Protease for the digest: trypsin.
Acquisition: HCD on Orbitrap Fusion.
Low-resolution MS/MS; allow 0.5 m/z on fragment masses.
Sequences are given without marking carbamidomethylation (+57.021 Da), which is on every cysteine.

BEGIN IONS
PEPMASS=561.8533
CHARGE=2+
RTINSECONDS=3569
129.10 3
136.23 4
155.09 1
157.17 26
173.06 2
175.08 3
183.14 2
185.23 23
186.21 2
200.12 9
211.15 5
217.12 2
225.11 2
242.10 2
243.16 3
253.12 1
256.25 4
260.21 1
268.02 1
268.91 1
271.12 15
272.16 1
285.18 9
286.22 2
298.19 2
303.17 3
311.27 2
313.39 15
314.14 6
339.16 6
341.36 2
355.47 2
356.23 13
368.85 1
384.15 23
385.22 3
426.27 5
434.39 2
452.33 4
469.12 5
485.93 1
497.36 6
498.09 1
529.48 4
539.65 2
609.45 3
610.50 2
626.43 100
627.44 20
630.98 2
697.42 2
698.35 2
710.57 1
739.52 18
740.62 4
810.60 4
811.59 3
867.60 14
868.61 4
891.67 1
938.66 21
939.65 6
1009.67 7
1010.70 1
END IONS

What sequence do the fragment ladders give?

The precursor sits at m/z 561.8533 with charge 2+, so the neutral mass is 1121.692 Da.

y ions in order from the C-terminus, measured from water plus a proton (19.018):
y1 175.08: +156.06 = R
y2 303.17: +128.09 = K/Q
y4 529.48: +226.31 = a gap consistent with E + P, or L/I + L/I
y5 626.43: +96.95 = P
y6 739.52: +113.09 = L/I
y7 810.60: +71.08 = A
y8 867.60: +57.00 = G
y9 938.66: +71.06 = A
y10 1009.67: +71.01 = A
How far from the last y ion to MH+? 113.03 = L/I

From a start of one proton (1.007), the b ions read from the N-terminal end:
b2 185.23: +184.22 = a gap consistent with A + L/I, or P + S
b3 256.25: +71.02 = A
b4 313.39: +57.14 = G
b5 384.15: +70.76 = A
b6 497.36: +113.21 = L/I

From these steps alone: LAAGALP<226.31>(K/Q)R. I and L are not distinguished.

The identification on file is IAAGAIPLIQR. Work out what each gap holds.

The gap of 226.31 is LI, calculated 226.168.
Total: 1121.692 Da calculated, 1121.692 Da from the precursor.

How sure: 99%
Annotation: a2 or y1-H2O 157.17; y1 175.08; b2 185.23; b3 256.25; a4 or y2-H2O 285.18; y2 303.17; b4 313.39; a5 356.23; b5 384.15; b5 13C 385.22; b6 497.36; y4 529.48; y5-NH3 609.45; y5 626.43; y5 13C 627.44; y6 739.52; y6 13C 740.62; y7 810.60; y8 867.60; y8 13C 868.61; y9 938.66; y9 13C 939.65; y10 1009.67; y10 13C 1010.70